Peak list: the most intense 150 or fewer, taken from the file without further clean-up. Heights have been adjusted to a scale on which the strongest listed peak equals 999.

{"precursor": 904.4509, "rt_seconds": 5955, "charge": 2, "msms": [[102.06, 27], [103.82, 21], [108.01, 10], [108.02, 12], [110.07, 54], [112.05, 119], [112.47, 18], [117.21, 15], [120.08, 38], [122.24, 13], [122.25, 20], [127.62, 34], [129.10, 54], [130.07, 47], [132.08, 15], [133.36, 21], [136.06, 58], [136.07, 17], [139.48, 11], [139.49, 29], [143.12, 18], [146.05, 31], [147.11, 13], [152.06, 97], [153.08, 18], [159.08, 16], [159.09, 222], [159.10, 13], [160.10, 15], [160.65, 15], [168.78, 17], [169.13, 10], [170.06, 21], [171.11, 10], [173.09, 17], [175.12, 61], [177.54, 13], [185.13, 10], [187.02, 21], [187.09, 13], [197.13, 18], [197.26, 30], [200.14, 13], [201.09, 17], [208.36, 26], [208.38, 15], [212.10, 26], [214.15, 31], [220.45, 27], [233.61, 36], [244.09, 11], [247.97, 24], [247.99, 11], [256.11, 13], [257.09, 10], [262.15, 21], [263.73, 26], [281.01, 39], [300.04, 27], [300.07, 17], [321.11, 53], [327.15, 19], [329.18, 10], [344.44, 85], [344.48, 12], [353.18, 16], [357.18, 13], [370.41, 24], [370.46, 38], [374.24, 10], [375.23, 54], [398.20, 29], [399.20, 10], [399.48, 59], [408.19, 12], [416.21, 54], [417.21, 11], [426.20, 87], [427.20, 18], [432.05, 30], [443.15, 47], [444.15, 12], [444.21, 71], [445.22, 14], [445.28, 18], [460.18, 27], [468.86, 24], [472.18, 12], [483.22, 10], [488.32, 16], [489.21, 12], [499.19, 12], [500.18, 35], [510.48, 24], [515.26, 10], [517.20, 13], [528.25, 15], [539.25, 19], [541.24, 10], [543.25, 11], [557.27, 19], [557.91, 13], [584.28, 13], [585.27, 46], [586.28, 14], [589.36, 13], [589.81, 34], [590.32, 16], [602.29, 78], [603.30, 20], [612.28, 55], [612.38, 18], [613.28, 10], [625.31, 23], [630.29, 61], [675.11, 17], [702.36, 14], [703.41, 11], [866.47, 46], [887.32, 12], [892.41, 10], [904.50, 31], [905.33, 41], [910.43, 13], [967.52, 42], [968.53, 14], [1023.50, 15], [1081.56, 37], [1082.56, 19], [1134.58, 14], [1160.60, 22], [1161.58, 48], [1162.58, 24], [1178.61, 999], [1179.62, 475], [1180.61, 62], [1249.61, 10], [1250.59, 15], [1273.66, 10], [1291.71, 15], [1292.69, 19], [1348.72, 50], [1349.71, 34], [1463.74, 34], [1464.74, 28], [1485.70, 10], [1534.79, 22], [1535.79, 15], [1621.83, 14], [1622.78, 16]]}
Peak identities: 175.12 = y1 +R; 262.15 = y2 +S; 375.23 = y3 +I; 488.32 = y4 +I; 589.36 = y5 +T; 703.41 = y6 +N; 866.47 = y7 +Y; 967.52 = y8 +T; 1081.56 = y9 +N; 1178.61 = y10 +P; 589.81 = y10²⁺; 1291.71 = y11 +L; 1348.72 = y12 +G; 1463.74 = y13 +D; 1534.79 = y14 +A; 1621.83 = y15 +S; 460.18 = b4; 517.20 = b5 +G; 630.29 = b6 +L; 1160.60 = y10-H2O; 1161.58 = y10-NH3; 256.11 = b2-H2O; 327.15 = b3-H2O; 499.19 = b5-H2O; 612.28 = b6-H2O; 602.29 = a6; 143.12 = internal-GL-CO; 159.08 = internal-SA; 171.11 = internal-GL; 212.10 = internal-PN; 244.09 = internal-ADG; 329.18 = internal-NTI; 136.07 = Y immonium; 159.09 = W immonium; 160.10 = W immonium isotope; 590.32 = y10²⁺ isotope; 603.30 = a6 isotope; 968.53 = y8 isotope; 1082.56 = y9 isotope; 1162.58 = y10-NH3 isotope; 1179.62 = y10 isotope; 1180.61 = y10 2nd isotope; 1464.74 = y13 isotope; 1535.79 = y14 isotope
Peptide call: WSADGLPNTYNTIISR, 0.99
Molecular formula: C80H122N22O26 | Calculated mass: 1806.8901 Da | Error: -1.6 ppm | Bond coverage: 15 of 15 | Order not fixed by the main ion series: none

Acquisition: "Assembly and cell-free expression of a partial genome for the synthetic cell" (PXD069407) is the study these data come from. Digested with trypsin. The mass spectrometer used for acquisition was Q Exactive.